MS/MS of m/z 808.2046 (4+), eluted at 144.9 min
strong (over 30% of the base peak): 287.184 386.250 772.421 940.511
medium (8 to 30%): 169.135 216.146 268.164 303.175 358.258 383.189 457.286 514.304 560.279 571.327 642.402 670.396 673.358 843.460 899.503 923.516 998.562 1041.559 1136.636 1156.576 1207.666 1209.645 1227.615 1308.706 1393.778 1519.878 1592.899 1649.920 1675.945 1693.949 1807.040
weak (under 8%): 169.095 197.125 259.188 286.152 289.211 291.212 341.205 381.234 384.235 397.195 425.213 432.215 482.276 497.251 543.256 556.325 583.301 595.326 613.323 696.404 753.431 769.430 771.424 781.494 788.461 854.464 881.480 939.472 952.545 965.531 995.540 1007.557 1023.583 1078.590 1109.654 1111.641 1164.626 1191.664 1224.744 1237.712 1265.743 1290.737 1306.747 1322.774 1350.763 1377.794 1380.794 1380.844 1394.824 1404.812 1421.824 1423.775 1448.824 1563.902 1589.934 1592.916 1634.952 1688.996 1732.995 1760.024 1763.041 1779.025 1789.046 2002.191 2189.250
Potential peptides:
1. (itraq4)-AAVAGGVTQVLLRPDTLPVADTPAVLQEQR (confidence 99%)
PTMs: an iTRAQ 4-plex tag on the N-terminus | Calculated monoisotopic mass: 3228.7952 Da | Precursor mass error: -1.8 ppm | Bonds covered: 26 of 29 | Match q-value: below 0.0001 | Protein match: Dihydroorotase (DN052_11535, A0A2W1K2Z5) | Observed mass: 3228.789 Da | Order taken from the database: T8-Q9, P14-D15, Q29-R30
Annotated peaks:
- y2, 303.18
- y3, 432.22
- y4, 560.28
- y5, 673.36
- y6, 772.42
- y7, 843.46
- y8, 940.51
- y9, 1041.56
- y10, 1156.58
- y11, 1227.62
- y13, 1423.78
- b1, 216.15
- b2, 287.18
- b3, 386.25
- b4, 457.29
- b5, 514.30
- b6, 571.33
- b7, 670.40
- b9, 899.50
- b10, 998.56
- b11, 1111.64
- b12, 1224.74
- b13, 1380.84
- b15, 1592.92
- b16, 1693.95
- b17, 1807.04
- b18++, 952.55
- b21, 2189.25
- y2-NH3, 286.15
- y4-NH3, 543.26
- y11-H2O, 1209.65
- y12-H2O, 1308.71
- b8-H2O, 753.43
- b9-H2O, 881.48
- b15-NH3++, 788.46
- b16-H2O, 1675.95
- b17-H2O, 1789.05
- b22-H2O++, 1136.64
- a2, 259.19
- a3, 358.26
- a7, 642.40
- int PA, 169.10
- int PV, 197.13
- int PVA, 268.16
- int PVAD, 383.19

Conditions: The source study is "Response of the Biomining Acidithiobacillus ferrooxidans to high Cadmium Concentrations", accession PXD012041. Sample species: Acidithiobacillus ferrooxidans ATCC 53993. Enzyme: trypsin. The data come from TripleTOF 5600.